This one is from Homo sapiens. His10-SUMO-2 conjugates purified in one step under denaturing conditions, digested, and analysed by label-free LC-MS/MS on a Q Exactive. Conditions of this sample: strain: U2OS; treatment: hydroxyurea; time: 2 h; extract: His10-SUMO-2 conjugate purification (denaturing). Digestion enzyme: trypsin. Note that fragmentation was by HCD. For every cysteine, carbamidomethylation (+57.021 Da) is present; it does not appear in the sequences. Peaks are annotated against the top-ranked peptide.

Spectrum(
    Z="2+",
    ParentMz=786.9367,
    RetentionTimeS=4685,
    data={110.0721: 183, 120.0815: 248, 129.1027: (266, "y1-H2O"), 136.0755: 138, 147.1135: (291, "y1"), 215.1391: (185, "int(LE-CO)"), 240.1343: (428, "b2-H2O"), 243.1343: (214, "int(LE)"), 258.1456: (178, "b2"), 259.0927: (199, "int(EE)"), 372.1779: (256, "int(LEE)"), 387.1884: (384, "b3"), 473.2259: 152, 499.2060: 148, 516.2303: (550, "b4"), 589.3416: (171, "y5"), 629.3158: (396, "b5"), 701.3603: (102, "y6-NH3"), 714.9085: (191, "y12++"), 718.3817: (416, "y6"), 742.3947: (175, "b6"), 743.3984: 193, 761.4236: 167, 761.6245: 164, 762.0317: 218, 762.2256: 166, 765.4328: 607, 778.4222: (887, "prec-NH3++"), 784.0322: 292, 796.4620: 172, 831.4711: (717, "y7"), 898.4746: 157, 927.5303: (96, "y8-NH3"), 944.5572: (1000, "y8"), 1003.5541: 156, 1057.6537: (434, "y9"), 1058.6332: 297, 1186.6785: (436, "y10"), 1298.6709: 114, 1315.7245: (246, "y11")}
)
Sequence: (carb)-TLEEILLERASQK
ID confidence: confident
Modified residues: carbamylation on the N-terminus; Chemical formula: C67H117N19O24; Calculated monoisotopic mass: 1571.8519 Da; Backbone bonds with an ion: 9 of 12; Organism: Homo sapiens; Residues whose order the peaks leave open: R9-Q12